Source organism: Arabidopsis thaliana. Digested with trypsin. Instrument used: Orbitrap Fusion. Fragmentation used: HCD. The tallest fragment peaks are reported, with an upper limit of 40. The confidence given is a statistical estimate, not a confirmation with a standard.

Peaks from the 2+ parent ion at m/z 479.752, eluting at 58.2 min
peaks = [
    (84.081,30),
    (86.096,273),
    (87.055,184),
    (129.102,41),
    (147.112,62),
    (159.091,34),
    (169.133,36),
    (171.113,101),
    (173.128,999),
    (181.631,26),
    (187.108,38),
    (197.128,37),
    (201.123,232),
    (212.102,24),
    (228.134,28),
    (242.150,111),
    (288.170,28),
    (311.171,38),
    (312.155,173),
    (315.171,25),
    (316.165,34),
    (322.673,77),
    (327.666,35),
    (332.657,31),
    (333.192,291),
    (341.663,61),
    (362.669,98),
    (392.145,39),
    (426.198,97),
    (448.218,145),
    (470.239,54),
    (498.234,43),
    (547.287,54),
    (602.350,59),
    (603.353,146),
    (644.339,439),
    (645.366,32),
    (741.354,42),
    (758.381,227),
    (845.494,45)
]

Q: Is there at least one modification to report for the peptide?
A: No modifications to list.

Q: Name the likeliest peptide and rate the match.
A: SLNPVDWK - high

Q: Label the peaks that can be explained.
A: 84.081 (K-NH3 immonium), 86.096 (L/I immonium), 87.055 (N immonium), 129.102 (y1-H2O), 147.112 (y1), 159.091 (W immonium), 169.133 (internal PV-CO), 173.128 (a2), 197.128 (internal PV), 201.123 (b2), 212.102 (internal NP), 228.134 (internal LN), 311.171 (internal NPV), 312.155 (internal PVD), 316.165 (y2-NH3), 322.673 (y5(2+)), 333.192 (y2), 426.198 (internal NPVD), 448.218 (y3), 498.234 (internal PVDW), 547.287 (y4), 644.339 (y5), 741.354 (y6-NH3), 758.381 (y6)